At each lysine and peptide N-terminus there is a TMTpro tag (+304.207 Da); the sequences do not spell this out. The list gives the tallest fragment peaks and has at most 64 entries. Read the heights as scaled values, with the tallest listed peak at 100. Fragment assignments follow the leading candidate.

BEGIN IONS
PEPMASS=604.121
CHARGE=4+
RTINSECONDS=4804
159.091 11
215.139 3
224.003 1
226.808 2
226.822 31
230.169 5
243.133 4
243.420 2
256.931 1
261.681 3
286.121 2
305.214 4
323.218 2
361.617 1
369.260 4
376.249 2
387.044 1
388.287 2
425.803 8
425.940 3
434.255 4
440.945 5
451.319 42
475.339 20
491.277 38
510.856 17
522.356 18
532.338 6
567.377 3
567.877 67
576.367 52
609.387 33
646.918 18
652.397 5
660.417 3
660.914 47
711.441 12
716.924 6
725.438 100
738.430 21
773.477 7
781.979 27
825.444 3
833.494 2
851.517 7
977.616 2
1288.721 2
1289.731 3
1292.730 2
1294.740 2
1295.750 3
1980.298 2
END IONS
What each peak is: 451.32: y1 +K | 522.36: y2 +A | 261.68: y2(2+) | 609.39: y3 +S | 738.43: y4 +E | 851.52: y5 +I | 369.26: b1(2+) +K | 425.80: b2(2+) +I | 475.34: b3(2+) +V | 510.86: b4(2+) +A | 567.88: b5(2+) +N | 660.91: b6(2+) +W | 725.44: b7(2+) +E | 781.98: b8(2+) +I | 652.40: b6-17(2+) | 716.92: b7-17(2+) | 215.14: internal-EI-28 | 243.13: internal-EI | 159.09: imm. W | 305.21: whole tag
Assignment: KIVANWEIIESAK (confidence 99%)
Mods: only the fixed ones
Formula: C93[13C]21H188N20[15N]6O29
Backbone bonds with an ion: 12 of 12
Protein match: ABC transporter, substrate binding protein (appA, Q6ML31)
Protein positions: 98-110
Species: Bdellovibrio bacteriovorus
Measured neutral mass: 2412.455 Da
Order not fixed by the main ion series: none

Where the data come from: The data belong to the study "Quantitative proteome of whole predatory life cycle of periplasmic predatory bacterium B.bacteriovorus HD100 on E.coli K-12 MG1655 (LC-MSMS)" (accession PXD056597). The sample under study is from Bdellovibrio bacteriovorus HD100. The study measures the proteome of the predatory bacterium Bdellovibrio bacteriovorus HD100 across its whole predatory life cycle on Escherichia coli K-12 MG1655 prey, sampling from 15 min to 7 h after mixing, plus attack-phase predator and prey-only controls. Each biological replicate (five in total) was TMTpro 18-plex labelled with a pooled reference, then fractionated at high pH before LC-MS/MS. Sample details: strain: HD100 and K-12 MG1655; material: cell pellet; genotype: wild type; medium: Ca/HEPES buffer. The peptides result from digestion with trypsin. Instrument: Orbitrap Fusion Lumos.